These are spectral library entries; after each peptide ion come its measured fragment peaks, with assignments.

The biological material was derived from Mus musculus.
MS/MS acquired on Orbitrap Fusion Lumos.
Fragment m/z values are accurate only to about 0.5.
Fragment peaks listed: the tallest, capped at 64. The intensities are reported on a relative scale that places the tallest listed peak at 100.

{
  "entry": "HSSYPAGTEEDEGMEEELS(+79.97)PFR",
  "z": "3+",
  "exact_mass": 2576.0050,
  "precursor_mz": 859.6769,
  "mz_array": [129.17,130.13,136.09,175.17,183.18,185.13,199.17,204.18,211.17,217.15,225.16,227.15,241.14,244.17,245.11,259.16,270.22,272.21,286.29,304.20,312.16,320.60,340.17,371.19,383.21,398.27,399.30,401.32,419.26,420.17,447.31,457.15,469.31,475.28,488.30,496.23,514.29,533.22,550.35,586.35,601.41,602.48,603.51,643.24,692.36,700.30,706.02,710.43,730.43,755.04,783.44,801.45,810.56,988.57,989.56,1089.60,1090.56,1107.63,1108.63,1176.63,1177.62,1205.68,1206.66,1360.61],
  "intensity_array": [18,14,18,31,36,24,15,14,27,25,22,14,14,15,15,15,20,20,23,14,13,16,16,15,20,100,24,25,55,15,17,31,13,36,32,17,20,18,13,13,37,17,27,22,13,27,22,17,20,14,15,23,16,43,16,33,16,13,14,25,14,38,17,13],
  "annotation": ["","","imm Y","y1","","","","","","","b2","","","","","","","","","y2-H2O","b3","","","","","","","y3-H2O or b8 2+","y3","y3 13C","","b4-H2O","","b4","y4-H3PO4","","","","","y4","y5-H3PO4","y5-H3PO4 13C","","b6","","b7","","","y6-H3PO4","","b8-H2O","b8","","y8-H3PO4","y8-H3PO4 13C","","","","","y10-H3PO4","y10-H3PO4 13C","","","b13"]
}
Confidence: very strong, 99%